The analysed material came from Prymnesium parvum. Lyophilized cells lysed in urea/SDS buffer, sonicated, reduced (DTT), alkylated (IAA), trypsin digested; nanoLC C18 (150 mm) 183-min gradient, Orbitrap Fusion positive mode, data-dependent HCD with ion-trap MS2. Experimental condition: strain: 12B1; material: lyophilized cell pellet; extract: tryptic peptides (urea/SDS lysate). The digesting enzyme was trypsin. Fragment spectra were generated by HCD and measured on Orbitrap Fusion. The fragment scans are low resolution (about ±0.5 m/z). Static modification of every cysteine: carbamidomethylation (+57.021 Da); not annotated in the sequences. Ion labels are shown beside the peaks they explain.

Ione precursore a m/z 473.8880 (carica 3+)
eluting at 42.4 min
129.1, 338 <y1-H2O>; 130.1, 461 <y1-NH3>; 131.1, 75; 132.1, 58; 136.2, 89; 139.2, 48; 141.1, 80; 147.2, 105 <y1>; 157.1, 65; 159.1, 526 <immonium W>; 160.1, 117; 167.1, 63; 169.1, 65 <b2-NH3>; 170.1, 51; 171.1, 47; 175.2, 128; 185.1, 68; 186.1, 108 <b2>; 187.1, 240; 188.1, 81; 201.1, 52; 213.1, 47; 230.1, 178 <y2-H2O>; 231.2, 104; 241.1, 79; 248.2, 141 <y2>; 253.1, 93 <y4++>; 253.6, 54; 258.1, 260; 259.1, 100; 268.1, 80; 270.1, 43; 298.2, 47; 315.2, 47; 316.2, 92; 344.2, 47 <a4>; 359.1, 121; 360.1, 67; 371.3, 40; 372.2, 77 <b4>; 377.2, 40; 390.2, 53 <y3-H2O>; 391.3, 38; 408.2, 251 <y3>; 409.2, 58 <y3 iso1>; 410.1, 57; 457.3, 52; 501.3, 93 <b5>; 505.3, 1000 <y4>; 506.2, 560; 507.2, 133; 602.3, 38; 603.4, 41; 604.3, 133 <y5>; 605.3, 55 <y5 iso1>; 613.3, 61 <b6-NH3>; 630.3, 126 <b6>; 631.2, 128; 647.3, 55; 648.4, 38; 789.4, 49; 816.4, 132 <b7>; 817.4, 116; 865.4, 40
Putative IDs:
* GKGEEEWVPCTK (confidence 0.99)
Mods: only the fixed ones; Elemental formula: C61H94N16O21S; Error: -5.5 ppm; Intensity explained: 52%; Cleavages seen: 9 of 11; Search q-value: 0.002; Protein: Small ribosomal subunit protein uS5 (AB1Y20_004069, A0AB34J8R8); Measured neutral mass: 1418.642 Da